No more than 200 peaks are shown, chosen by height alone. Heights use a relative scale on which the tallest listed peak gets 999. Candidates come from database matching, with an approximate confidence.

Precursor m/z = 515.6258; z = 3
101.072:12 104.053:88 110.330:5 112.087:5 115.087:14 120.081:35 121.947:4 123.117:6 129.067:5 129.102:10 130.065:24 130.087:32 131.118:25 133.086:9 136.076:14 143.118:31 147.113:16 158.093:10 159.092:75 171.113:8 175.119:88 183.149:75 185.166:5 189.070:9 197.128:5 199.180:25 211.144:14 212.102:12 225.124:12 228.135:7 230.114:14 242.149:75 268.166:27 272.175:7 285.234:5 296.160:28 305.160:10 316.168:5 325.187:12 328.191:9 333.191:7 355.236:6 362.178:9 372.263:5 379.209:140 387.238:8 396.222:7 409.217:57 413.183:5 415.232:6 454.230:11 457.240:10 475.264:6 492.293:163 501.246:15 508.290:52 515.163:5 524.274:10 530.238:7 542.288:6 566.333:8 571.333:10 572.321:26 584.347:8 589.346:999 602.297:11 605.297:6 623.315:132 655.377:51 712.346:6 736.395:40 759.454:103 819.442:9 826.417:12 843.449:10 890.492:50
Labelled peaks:
175.119	y1 +R
379.209	y3 +GF
492.293	y4 +L
589.346	y5 +P
759.454	y7 +GL
890.492	y8 +M
242.149	b2 +LQ
355.236	b3 +L
655.377	b6 +QTA
158.093	y1-NH3
305.160	y2-NH3
362.178	y3-NH3
475.264	y4-NH3
572.321	y5-NH3
225.124	b2-NH3
566.333	b5-H2O
826.417	b8-NH3
143.118	internal GL-CO
171.113	internal GL
183.149	internal LP-CO
189.070	internal MG
211.144	internal LP
212.102	internal QT-H2O
230.114	internal QT
268.166	internal GLP
415.232	internal PLGF
101.072	Imm-Q
104.053	Imm-M
112.087	Imm-R-NH3
120.081	Imm-F
Shortlist:
  LQLQTAMGLPLGFR (very high)
Modified residues: none
Elemental formula: C70H117N19O18S
Explained intensity: 73%
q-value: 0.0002
Measured neutral mass: 1543.856 Da
Residues whose order the peaks leave open: L1-Q2, Q4-A6, G8-L9, G12-F13

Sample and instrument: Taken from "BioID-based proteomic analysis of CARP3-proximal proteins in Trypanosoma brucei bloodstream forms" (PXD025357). The origin of the sample is Trypanosoma brucei. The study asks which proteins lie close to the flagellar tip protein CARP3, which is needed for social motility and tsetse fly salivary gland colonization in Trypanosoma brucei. Experimental condition: material: cells; time: bloodstream form. The proteins had been digested by trypsin. Note that the instrument was Q Exactive. Fragments with a clear isotope pattern were recalculated as singly charged ions.